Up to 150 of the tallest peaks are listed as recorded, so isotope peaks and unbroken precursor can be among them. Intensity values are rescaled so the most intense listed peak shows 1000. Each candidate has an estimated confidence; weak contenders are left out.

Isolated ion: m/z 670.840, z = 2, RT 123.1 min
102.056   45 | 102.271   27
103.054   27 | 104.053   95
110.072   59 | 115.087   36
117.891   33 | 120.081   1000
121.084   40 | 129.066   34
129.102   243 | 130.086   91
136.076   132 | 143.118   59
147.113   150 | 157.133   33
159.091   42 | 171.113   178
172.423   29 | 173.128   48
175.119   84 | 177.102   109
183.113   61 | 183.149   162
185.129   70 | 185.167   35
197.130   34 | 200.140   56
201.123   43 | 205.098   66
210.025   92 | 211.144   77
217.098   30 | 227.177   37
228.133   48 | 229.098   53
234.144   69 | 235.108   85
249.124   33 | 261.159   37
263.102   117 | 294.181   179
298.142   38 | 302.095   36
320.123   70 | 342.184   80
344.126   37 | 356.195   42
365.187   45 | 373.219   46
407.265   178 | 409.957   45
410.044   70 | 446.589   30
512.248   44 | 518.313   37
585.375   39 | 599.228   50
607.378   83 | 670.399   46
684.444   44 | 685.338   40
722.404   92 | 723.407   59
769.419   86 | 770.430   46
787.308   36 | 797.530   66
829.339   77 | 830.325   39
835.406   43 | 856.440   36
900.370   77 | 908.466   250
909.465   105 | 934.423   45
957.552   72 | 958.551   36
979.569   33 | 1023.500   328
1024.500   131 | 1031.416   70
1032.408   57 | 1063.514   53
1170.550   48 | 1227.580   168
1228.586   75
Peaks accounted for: 147.113 is y1, 294.181 is y2, 407.265 is y3, 607.378 is y5, 722.404 is y6, 908.466 is y8, 1023.500 is y9, 512.248 is y9(2+), 1170.550 is y10, 1227.580 is y11, 171.113 is b2, 934.423 is b9, 129.102 is y1-H2O, 130.086 is y1-NH3, 143.118 is a2, 173.128 is internal SI-CO, 177.102 is internal GF-CO, 183.113 is internal SI-H2O, 201.123 is internal SI, 205.098 is internal GF, 227.177 is internal IL, 235.108 is internal FD-CO, 261.159 is internal LF, 263.102 is internal FD, 302.095 is internal DGE, 320.123 is internal GFD, 102.056 is imm(E), 120.081 is imm(F), 121.084 is imm(F) iso1, 723.407 is y6 iso1, 909.465 is y8 iso1, 1024.500 is y9 iso1, 1228.586 is y11 iso1
Candidate sequences: {"LGFDGEDSILFK": "99%"}
Modified residues: none
Calculated monoisotopic mass: 1339.6660 Da
Cleavages seen: 9 of 11
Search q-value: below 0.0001
Measured neutral mass: 1339.665 Da

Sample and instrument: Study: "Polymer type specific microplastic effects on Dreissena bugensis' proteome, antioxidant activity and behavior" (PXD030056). Organism(s): Dreissena rostriformis bugensis. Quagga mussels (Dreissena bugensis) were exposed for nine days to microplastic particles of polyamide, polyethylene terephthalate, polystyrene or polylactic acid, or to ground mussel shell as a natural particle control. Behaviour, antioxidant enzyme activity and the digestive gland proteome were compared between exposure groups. Sample details: material: digestive gland. Proteins were proteolysed with trypsin. The instrument used was Q Exactive HF-X.